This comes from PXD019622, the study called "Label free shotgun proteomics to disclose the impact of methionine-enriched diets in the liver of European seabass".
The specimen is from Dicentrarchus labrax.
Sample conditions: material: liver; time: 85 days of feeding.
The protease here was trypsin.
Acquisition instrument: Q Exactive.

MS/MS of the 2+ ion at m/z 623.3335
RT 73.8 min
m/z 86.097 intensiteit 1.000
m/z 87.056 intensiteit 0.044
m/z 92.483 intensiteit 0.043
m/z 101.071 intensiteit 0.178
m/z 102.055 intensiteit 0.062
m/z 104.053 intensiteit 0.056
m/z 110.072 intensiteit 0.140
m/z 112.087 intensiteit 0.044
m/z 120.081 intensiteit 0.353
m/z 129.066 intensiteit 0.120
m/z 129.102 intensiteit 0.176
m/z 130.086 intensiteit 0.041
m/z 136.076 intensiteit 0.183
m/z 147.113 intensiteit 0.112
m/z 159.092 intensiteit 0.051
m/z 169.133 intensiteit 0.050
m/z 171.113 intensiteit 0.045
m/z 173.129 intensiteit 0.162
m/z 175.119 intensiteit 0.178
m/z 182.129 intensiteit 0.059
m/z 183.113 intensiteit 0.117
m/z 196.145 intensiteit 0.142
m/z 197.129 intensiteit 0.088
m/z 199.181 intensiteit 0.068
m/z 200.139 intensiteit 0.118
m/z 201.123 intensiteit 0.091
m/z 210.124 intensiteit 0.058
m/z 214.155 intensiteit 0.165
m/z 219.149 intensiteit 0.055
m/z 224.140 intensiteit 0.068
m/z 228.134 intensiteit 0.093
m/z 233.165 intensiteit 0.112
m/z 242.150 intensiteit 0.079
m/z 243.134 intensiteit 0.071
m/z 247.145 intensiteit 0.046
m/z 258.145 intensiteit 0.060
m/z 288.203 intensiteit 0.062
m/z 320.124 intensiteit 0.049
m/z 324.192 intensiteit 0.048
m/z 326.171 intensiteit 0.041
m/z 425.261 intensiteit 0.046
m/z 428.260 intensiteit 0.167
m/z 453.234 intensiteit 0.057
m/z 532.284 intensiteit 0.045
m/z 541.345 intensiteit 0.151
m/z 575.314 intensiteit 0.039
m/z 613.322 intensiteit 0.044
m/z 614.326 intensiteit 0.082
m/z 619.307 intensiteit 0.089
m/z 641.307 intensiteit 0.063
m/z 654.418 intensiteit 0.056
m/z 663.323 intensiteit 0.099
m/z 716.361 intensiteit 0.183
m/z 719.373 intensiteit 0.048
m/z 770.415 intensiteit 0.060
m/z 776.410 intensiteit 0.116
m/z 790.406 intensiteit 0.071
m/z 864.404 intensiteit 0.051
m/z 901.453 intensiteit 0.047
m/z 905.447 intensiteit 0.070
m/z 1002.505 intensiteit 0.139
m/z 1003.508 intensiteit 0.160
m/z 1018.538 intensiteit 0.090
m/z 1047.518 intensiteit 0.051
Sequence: QVLELMTNAAR, 99%
Modifications: none | Theoretical neutral mass: 1244.6547 Da | Intensity explained: 36% | Observed mass: 1244.652 Da
Peak identities:
86.097  imm L/I
87.056  imm N
101.071  a1
102.055  imm E
104.053  imm M
112.087  imm R-NH3
175.119  y1
200.139  a2
210.124  b2-H2O
228.134  b2
324.192  b3-NH3
453.234  y8²⁺
532.284  y5
614.326  p-H2O²⁺
663.323  y6
776.410  y7
905.447  y8
1018.538  y9